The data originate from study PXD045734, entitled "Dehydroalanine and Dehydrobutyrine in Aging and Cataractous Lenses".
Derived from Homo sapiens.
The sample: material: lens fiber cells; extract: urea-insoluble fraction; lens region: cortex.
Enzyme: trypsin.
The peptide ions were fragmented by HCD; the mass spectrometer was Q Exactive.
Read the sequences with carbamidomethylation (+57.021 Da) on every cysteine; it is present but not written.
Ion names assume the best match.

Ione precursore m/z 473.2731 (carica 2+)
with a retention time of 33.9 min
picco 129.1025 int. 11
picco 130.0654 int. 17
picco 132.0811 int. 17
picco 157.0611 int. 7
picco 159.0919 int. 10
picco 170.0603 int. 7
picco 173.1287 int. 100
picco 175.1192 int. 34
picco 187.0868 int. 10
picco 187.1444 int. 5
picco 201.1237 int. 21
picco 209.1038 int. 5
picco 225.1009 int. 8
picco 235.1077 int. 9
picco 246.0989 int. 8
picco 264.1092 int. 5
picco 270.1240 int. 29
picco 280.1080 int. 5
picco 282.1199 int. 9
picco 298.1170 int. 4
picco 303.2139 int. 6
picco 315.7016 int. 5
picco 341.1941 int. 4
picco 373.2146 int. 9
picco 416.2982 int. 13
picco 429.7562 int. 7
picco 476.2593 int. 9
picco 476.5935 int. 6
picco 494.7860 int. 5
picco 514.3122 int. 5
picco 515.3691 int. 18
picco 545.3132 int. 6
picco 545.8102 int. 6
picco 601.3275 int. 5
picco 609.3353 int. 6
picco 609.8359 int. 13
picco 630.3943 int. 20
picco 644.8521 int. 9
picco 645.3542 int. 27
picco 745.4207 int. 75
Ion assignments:
ion	m/z
y1	175.1192
y2	303.2139
y3	416.2982
y4	515.3691
y5	630.3943
y5++	315.7016
y6	745.4207
y6++	373.2146
y7++	429.7562
b2	201.1237
a2	173.1287
Shortlist:
#1 SLDDVIKR (0.99)
Chemical formula: C40H72N12O14; Share of listed intensity explained: 53%; Bonds covered: 7 of 7; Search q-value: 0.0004; Species: Homo sapiens; Precursor neutral mass: 944.532 Da